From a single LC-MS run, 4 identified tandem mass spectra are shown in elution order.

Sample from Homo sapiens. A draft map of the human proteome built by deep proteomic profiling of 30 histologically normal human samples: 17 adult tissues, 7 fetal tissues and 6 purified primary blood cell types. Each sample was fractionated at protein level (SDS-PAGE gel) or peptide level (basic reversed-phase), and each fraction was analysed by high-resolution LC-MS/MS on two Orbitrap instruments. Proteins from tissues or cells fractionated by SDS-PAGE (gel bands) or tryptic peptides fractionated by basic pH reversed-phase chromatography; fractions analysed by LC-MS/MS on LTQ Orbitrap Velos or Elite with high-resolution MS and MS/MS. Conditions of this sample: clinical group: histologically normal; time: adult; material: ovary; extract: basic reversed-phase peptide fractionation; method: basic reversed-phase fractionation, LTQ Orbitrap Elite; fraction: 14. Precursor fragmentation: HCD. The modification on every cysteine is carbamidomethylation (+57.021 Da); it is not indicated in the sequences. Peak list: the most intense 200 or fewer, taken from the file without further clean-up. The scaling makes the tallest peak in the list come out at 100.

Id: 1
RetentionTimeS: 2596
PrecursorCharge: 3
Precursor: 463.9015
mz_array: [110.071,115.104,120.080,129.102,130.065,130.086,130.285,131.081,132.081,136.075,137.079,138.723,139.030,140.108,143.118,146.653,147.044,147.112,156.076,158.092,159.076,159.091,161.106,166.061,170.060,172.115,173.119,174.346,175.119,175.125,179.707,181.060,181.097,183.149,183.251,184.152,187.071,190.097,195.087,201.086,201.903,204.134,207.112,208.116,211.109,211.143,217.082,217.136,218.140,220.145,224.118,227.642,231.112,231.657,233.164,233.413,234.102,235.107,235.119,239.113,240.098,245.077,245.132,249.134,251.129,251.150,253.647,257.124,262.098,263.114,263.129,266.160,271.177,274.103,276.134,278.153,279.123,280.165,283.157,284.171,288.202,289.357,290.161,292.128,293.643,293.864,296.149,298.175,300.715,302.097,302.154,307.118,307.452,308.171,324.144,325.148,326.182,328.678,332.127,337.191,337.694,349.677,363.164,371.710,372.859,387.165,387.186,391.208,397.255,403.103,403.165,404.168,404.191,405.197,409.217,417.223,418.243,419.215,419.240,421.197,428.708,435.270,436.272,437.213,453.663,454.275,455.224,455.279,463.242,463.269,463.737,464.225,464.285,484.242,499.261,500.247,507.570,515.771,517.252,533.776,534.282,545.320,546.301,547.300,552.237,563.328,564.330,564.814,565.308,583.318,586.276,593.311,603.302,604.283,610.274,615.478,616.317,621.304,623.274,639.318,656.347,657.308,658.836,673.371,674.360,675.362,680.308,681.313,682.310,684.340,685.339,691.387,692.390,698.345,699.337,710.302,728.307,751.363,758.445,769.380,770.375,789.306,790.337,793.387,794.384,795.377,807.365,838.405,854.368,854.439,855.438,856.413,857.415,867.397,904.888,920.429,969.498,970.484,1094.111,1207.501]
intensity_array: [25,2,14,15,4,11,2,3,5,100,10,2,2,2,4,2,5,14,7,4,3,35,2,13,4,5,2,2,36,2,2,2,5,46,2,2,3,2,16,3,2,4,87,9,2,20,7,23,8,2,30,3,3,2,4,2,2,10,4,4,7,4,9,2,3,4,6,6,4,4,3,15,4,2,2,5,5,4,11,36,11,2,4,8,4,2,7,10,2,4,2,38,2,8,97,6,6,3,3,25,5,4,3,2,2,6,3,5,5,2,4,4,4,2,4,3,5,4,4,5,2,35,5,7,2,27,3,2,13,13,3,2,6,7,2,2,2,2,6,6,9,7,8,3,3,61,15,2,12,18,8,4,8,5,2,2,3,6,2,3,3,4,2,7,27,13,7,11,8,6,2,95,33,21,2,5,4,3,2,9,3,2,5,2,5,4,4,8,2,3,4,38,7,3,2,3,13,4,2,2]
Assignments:
147.112 y1
284.171 y2
397.255 y3
454.275 y4
227.642 y4 2+
583.318 y5
698.345 y6
349.677 y6 2+
769.380 y7
856.413 y8
428.708 y8 2+
969.498 y9
533.776 y10 2+
324.144 b2
421.197 b3
534.282 b4
404.191 b7 2+
129.102 y1-H2O
130.086 y1-NH3
266.160 y2-H2O
565.308 y5-H2O
283.157 y5-H2O 2+
681.313 y6-NH3
838.405 y8-H2O
603.302 b5-H2O
302.154 b5-H2O 2+
296.149 a2
274.103 int(SAD)
280.165 int(PLS-H2O)
298.175 int(PLS)
302.097 int(DEG)
308.171 int(GLH)
387.186 int(LSAD)
437.213 int(EGLH)
484.242 int(PLSAD)
110.071 immonium H
159.091 immonium W
325.148 b2 iso1
455.279 y4 iso1
682.310 y6-NH3 iso1
857.415 y8 iso1
Interpretation: WHPLSADEGLHK
Est. probability: 0.99
Modified residues: none
Molecular formula: C63H92N18O18
Mass error: -0.7 ppm
Explained intensity: 30%
Protein match: Collagen alpha-1(XIV) chain (COL14A1, Q05707)
Residues: 644-655
Precursor neutral mass: 1388.683 Da

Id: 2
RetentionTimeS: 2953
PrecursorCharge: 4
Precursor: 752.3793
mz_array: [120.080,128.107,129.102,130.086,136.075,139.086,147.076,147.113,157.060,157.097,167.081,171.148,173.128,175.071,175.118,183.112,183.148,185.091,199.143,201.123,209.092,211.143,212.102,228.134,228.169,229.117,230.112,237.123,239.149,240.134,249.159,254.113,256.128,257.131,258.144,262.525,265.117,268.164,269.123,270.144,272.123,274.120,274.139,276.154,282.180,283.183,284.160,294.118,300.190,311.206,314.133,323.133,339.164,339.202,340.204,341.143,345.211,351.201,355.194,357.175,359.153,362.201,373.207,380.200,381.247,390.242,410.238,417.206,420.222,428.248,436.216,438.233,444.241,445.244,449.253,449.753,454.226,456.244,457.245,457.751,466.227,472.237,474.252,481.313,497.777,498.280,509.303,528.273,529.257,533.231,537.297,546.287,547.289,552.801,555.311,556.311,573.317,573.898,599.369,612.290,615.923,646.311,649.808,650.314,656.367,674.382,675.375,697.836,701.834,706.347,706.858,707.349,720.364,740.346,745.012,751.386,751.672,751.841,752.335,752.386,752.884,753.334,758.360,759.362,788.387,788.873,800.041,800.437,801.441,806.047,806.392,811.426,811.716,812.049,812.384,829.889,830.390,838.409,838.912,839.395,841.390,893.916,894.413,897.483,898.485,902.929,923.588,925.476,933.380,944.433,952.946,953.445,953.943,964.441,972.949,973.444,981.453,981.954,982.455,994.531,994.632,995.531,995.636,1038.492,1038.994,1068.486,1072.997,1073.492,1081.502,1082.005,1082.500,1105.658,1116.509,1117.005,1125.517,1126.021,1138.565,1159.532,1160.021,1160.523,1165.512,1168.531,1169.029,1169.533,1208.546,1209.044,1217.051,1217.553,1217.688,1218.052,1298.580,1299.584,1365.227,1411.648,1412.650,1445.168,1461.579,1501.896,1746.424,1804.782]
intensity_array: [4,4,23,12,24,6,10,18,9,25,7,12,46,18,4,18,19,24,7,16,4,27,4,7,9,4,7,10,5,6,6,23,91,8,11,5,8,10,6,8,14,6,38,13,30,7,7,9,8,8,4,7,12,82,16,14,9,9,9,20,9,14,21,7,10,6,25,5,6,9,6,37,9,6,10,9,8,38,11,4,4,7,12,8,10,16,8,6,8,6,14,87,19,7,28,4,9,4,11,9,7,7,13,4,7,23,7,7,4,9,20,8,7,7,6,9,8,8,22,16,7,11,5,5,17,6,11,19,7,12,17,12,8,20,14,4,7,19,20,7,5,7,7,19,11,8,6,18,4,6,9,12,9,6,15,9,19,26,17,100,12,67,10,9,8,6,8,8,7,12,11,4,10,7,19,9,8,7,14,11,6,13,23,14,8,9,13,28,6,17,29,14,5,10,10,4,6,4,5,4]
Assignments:
147.113 y1
362.201 y3
546.287 y5
674.382 y6
811.426 y7
925.476 y8
380.200 y10 3+
649.808 y11 2+
706.347 y12 2+
838.409 y14 2+
902.929 y15 2+
981.954 y17 2+
1038.492 y18 2+
1082.005 y19 2+
1125.517 y20 2+
1169.029 y21 2+
812.049 y22 3+
175.071 b2
274.139 b3
373.207 b4
474.252 b5
573.317 b6
129.102 y1-H2O
130.086 y1-NH3
528.273 y5-H2O
529.257 y5-NH3
656.367 y6-H2O
697.836 y12-NH3 2+
829.889 y14-NH3 2+
893.916 y15-H2O 2+
944.433 y16-H2O 2+
972.949 y17-H2O 2+
1072.997 y19-H2O 2+
157.060 b2-H2O
256.128 b3-H2O
355.194 b4-H2O
456.244 b5-H2O
555.311 b6-H2O
147.076 a2
345.211 a4
240.134 int(SLG-H2O)
254.113 int(PSS-H2O)
258.144 int(SLG)
272.123 int(PSS)
282.180 int(VVT-H2O)
284.160 int(VPS)
300.190 int(VVT)
359.153 int(PSSS)
472.237 int(PSSSL)
136.075 immonium Y
257.131 b3-H2O iso1
283.183 int(VVT-H2O) iso1
457.245 b5-H2O iso1
547.289 y5 iso1
556.311 b6-H2O iso1
650.314 y11 2+ iso1
812.384 y22 3+ iso1
830.390 y14-NH3 2+ iso1
838.912 y14 2+ iso1
894.413 y15-H2O 2+ iso1
973.444 y17-H2O 2+ iso1
982.455 y17 2+ iso1
1038.994 y18 2+ iso1
1073.492 y19-H2O 2+ iso1
1082.500 y19 2+ iso1
1126.021 y20 2+ iso1
1169.533 y21 2+ iso1
Interpretation: SSVVTVPSSSLGTQ(+0.98)TYICNVNHKPSNTK
Est. probability: 0.85
Alternative assignments: SSVVTVPSSSLGTQTYICNVNHKPSNTK as its M+1 isotope (prob. 0.10)
Either deamidation, or the instrument picked a heavier isotope.
Modified residues: deamidation on Q14
Molecular formula: C127H208N36O46S
Mass error: +3.9 ppm
Explained intensity: 40%
Precursor neutral mass: 3005.488 Da

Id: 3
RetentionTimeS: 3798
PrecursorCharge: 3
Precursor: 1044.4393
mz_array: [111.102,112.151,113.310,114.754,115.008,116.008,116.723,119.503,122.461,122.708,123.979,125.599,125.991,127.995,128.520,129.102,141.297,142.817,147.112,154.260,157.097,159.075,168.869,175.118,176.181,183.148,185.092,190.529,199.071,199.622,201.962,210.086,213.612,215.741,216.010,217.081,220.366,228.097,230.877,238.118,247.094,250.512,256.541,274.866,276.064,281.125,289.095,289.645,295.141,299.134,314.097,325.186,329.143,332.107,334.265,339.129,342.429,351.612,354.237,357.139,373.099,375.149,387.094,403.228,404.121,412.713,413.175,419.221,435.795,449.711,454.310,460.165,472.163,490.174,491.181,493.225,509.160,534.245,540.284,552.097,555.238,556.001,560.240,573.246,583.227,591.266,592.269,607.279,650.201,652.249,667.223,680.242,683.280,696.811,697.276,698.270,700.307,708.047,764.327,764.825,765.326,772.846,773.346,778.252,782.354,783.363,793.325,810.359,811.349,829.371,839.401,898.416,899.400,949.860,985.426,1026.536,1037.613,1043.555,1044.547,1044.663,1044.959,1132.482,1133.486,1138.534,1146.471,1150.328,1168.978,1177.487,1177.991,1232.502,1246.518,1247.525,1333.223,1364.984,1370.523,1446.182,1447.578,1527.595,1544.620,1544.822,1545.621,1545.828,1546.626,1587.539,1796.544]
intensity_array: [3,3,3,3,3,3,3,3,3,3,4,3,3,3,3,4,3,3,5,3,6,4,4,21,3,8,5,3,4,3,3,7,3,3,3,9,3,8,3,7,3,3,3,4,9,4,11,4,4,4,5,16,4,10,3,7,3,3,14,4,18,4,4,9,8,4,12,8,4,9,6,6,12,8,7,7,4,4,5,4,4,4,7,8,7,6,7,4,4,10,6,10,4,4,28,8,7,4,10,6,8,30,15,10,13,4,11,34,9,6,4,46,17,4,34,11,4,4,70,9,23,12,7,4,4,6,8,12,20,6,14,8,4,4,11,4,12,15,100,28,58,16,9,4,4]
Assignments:
175.118 y1
403.228 y3
540.284 y4
700.307 y5
898.416 y7
449.711 y7 2+
493.225 y8 2+
772.846 y13 2+
764.327 y13-NH3 2+
764.825 y13-NH3 2+ iso1
765.326 y13-NH3 2+ iso2
773.346 y13 2+ iso1
Interpretation: (+42.01)-SEDCQPCACPLNIPSNNFSPTCHLDR
Est. probability: 0.90
Modified residues: acetylation on the N-terminus
Molecular formula: C127H195N39O46S4
Mass error: -1.3 ppm
Explained intensity: 13%
Protein match: Laminin subunit alpha-2 (LAMA2, P24043)
Residues: 801-826
Precursor neutral mass: 3130.296 Da

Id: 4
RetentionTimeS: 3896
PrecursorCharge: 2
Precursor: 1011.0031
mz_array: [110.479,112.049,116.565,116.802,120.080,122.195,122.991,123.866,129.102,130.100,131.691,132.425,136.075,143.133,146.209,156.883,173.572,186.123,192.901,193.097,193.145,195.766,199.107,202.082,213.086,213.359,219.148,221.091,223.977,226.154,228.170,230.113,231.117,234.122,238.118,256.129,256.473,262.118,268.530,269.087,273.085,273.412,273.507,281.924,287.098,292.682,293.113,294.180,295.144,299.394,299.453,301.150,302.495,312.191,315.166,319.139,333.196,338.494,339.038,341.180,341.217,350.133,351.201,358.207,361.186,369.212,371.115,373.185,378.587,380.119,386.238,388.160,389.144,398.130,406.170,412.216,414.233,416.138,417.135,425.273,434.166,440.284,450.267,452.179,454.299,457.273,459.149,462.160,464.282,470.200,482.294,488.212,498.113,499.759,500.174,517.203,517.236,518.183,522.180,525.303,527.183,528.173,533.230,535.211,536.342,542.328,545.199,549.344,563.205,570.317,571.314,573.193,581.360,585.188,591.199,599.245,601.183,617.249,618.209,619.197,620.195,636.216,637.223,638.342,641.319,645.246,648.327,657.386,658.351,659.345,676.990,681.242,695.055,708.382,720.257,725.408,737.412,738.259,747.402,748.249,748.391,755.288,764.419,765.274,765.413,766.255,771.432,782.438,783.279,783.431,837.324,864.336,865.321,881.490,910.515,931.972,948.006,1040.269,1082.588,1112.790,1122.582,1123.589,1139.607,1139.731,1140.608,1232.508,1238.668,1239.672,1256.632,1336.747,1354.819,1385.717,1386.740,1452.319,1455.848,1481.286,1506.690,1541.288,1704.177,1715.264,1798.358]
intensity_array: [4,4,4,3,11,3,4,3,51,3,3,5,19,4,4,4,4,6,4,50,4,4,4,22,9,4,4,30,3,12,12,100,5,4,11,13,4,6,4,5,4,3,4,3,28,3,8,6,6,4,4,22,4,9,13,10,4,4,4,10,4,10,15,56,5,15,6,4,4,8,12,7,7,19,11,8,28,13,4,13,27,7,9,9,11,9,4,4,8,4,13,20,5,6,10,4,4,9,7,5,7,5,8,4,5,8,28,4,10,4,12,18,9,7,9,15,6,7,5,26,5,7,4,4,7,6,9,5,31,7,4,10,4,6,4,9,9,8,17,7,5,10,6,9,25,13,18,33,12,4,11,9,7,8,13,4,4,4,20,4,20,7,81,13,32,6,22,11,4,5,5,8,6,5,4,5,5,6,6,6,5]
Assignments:
230.113 y2
358.207 y3
457.273 y4
571.314 y5
658.351 y6
771.432 y7
570.317 y11 2+
221.091 b2
350.133 b3
522.180 b5
213.086 y2-NH3
341.180 y3-NH3
641.319 y6-NH3
618.209 b6-H2O
619.197 b6-NH3
765.274 b7-H2O
193.097 a2
238.118 int(GPT-H2O)
256.129 int(GPT)
287.098 int(N(+0.98)GN)
294.180 int(PTI-H2O)
301.150 int(SNV)
312.191 int(PTI)
315.166 int(ISN)
319.139 int(GNF)
361.186 int(NFV)
369.212 int(GPTI)
414.233 int(ISNV)
416.138 int(EN(+0.98)GN)
425.273 int(PTII)
434.166 int(N(+0.98)GNF)
120.080 immonium F
136.075 immonium Y
231.117 y2 iso1
620.195 b6-NH3 iso1
Interpretation: GYEN(+0.98)GNFVGPTIISNVKPN
Est. probability: 0.98
Modified residues: deamidation on N4
Molecular formula: C90H137N23O30
Mass error: +0.7 ppm
Explained intensity: 35%
Protein match: Methylmalonate-semialdehyde/malonate-semialdehyde dehydrogenase [acylating], mitochondrial (ALDH6A1, Q02252)
Residues: 392-410
Precursor neutral mass: 2019.992 Da